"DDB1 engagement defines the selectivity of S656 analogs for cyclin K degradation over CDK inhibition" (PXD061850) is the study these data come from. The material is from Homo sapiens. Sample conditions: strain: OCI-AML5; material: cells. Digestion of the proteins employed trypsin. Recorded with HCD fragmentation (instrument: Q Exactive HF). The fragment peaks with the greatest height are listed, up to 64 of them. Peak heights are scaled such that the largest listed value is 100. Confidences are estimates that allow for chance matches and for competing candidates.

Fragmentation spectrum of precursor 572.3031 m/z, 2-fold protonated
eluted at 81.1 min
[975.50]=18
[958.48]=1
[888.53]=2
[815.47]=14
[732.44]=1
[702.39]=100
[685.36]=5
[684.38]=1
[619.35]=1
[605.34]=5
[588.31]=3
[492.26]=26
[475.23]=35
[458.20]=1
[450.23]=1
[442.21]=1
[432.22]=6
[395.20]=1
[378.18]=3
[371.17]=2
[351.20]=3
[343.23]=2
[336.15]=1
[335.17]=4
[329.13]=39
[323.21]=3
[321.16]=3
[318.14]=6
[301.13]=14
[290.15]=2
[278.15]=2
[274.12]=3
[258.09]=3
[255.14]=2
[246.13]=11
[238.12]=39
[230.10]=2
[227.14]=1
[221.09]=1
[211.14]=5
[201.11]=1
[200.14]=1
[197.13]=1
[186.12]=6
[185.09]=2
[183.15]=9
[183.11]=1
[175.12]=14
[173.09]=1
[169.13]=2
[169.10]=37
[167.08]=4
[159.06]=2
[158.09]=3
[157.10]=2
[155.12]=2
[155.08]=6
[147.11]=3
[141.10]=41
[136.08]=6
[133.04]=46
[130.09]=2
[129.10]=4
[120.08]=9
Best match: (+26.02)-AAC(+57.02)LPLPGYR, probability 90%
PTMs: an acetaldehyde adduct on the N-terminus and carbamidomethylation on C3 | Error: +0.9 ppm | Share of listed intensity explained: 79% | Bonds covered: 7 of 9 | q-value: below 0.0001 | From protein: Plastin-2 (LCP1, P13796) | Position in protein: 40-49 | Observed mass: 1142.592 Da
Fragment annotation:
* 133.04 = immonium C(cam)
* 136.08 = immonium Y
* 141.10 = a2
* 155.08 = int. PG
* 158.09 = y1-17
* 169.10 = b2
* 175.12 = y1
* 183.15 = int. LP-28
* 211.14 = int. LP
* 221.09 = int. GY
* 246.13 = int. C(+57.02)L-28
* 274.12 = int. C(+57.02)L
* 301.13 = a3
* 318.14 = int. PGY
* 321.16 = y2-17
* 329.13 = b3
* 371.17 = int. C(+57.02)LP
* 378.18 = y3-17
* 395.20 = y3
* 442.21 = b4
* 475.23 = y4-17
* 492.26 = y4
* 588.31 = y5-17
* 605.34 = y5
* 685.36 = y6-17
* 702.39 = y6
* 815.47 = y7
* 958.48 = y8-17
* 975.50 = y8